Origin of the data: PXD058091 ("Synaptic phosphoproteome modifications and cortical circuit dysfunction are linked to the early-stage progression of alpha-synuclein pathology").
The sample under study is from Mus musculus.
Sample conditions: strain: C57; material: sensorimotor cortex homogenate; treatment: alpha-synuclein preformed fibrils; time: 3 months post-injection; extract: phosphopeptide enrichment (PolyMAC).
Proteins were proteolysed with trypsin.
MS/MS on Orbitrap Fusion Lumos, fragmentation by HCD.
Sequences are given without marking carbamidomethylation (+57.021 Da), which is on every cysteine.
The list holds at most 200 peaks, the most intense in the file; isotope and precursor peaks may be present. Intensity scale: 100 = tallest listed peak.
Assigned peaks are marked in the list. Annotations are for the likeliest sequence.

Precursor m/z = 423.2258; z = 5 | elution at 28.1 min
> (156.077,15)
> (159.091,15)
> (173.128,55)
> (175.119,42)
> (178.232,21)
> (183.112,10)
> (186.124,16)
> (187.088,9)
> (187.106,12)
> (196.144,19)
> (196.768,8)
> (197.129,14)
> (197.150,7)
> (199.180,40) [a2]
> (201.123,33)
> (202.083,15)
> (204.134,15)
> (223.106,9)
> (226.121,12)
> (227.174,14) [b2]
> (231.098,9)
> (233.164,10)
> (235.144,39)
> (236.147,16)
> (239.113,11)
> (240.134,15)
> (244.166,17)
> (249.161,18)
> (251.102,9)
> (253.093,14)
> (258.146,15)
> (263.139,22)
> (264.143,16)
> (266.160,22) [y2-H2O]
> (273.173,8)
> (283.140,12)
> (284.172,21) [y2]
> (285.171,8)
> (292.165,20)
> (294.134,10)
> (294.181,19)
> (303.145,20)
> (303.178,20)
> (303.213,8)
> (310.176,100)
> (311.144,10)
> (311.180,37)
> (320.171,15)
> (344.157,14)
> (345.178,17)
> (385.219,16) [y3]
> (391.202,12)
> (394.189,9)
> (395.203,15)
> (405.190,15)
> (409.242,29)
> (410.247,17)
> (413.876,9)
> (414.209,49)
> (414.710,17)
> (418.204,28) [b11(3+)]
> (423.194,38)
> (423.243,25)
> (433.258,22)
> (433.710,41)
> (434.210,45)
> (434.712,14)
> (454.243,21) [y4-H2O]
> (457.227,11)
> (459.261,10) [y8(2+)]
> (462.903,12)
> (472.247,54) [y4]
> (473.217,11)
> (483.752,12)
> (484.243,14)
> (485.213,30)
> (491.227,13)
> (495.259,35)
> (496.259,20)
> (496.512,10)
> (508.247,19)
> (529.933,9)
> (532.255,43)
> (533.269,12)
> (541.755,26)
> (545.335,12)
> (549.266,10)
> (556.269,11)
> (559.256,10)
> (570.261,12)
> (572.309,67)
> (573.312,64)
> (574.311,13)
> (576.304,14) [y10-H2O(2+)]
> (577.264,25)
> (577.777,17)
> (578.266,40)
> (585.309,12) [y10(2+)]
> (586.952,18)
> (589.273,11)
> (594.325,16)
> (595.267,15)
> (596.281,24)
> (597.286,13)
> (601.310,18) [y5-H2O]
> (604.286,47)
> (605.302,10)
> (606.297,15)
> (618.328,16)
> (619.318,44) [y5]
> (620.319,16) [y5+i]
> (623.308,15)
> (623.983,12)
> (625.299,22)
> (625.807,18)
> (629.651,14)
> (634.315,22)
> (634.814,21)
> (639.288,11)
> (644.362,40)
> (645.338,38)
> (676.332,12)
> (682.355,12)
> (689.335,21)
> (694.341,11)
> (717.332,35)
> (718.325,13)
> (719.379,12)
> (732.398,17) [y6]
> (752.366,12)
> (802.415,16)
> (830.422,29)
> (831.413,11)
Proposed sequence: ILYRPDGQHDGKLFSTHK
Match confidence: 90%
Mods: none
Formula: C95H146N28O27
Mass error: +0.7 ppm
Cleavages seen: 9 of 17
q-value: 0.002
From protein: Contactin-1 (Cntn1, P12960)
Residues: 944-961
Taxon: Mus musculus
Residues whose order the peaks leave open: Y3-Q8, H9-D10, H17-K18